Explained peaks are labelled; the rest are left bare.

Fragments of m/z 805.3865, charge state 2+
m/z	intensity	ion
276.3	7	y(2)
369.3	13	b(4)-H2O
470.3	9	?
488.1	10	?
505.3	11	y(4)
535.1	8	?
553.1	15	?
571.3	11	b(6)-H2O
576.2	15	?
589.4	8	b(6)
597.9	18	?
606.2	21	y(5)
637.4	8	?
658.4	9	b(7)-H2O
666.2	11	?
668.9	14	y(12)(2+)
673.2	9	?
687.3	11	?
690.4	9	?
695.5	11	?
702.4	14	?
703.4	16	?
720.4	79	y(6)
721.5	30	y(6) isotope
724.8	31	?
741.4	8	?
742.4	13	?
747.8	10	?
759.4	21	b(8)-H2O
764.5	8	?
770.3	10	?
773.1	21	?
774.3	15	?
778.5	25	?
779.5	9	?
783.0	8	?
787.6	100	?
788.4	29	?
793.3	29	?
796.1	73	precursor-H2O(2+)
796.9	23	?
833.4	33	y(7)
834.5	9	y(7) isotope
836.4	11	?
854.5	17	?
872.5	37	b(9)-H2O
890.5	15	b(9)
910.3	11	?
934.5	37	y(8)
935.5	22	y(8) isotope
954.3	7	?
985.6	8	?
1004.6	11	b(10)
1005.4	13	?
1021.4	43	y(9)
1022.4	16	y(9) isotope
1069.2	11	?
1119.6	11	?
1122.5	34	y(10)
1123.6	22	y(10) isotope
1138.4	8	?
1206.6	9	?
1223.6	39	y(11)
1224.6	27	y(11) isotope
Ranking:
- DGTITTSTLNTNDTR [99%]
Elemental formula: C63H108N20O29
Theoretical neutral mass: 1608.7591 Da
Precursor mass error: -0.4 ppm
Bonds covered: 10 of 14
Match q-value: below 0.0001
Precursor neutral mass: 1608.758 Da
Order not fixed by the main ion series: D1-T3, N12-D13, T14-R15

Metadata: The study covers Bathymodiolus thermophilus and Bathymodiolus azoricus. The protein sample was treated with trypsin for digestion. MS2 resolution: low (0.5 m/z tolerance).